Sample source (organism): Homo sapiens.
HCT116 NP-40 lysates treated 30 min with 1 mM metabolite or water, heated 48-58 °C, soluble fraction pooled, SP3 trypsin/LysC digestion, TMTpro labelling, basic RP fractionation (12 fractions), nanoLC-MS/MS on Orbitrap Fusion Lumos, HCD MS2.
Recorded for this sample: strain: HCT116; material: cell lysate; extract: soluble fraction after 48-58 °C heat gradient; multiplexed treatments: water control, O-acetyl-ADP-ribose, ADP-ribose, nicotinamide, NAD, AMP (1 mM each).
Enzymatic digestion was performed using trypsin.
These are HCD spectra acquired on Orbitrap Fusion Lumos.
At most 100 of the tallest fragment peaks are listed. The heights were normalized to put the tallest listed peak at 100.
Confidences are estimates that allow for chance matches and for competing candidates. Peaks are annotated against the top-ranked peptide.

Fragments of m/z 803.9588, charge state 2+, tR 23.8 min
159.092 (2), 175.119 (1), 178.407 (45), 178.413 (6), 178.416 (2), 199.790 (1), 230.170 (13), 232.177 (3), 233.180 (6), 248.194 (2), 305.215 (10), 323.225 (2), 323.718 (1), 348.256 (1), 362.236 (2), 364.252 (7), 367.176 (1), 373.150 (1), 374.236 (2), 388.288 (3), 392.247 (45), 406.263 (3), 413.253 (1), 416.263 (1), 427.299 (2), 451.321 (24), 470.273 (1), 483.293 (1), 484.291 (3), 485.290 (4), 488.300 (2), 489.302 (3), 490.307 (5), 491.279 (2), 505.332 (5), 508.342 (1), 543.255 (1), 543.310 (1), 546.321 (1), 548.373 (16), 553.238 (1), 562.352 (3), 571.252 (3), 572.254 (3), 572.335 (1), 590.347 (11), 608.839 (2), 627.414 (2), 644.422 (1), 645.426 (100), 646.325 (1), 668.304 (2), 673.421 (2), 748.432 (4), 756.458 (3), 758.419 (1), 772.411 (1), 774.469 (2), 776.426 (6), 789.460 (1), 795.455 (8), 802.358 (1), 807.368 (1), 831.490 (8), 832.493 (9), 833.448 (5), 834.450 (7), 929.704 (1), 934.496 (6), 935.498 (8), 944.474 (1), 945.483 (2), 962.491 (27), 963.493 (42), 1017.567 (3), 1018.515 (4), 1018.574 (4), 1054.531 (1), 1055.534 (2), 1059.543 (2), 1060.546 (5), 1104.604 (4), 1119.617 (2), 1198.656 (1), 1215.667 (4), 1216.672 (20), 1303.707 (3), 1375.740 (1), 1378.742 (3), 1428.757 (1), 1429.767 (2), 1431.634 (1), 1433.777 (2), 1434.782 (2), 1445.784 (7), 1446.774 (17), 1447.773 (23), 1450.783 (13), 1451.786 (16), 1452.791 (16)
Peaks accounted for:
y1 +K(+304.21): 451.32
y2 +P: 548.37
y3 +P: 645.43
y4 +E: 774.47
y5 +G: 831.49
y6 +W: 1017.57
y8 +PT: 1215.67
b1 +(+304.21)-S: 392.25
b2 +P: 489.30
b3 +T: 590.35
b4 +W: 776.43
b5 +G: 833.45
b6 +E: 962.49
b7 +P: 1059.54
y3-H2O: 627.41
y4-H2O: 756.46
b3-H2O: 572.34
b4-H2O: 758.42
b6-H2O: 944.47
a1: 364.25
a3: 562.35
a4: 748.43
a6: 934.50
internal-WGE: 373.15
internal-PTWGE: 571.25
internal-PTWGEP: 668.30
imm W: 159.09
tag ion: 305.22
y6 13C: 1018.57
Putative IDs:
1. (+304.21)-SPTWGEPPK(+304.21) 0.99
Mods: a TMTpro tag on the N-terminus and a TMTpro tag on K9 | Elemental formula: C62[13C]14H117N13[15N]4O20 | Precursor error: +1.2 ppm | Cleavages seen: 8 of 8 | Protein match: Trinucleotide repeat-containing gene 6C protein (TNRC6C, Q9HCJ0) | Protein's organism: Homo sapiens | Neutral mass: 1605.903 Da | Order taken from the database: none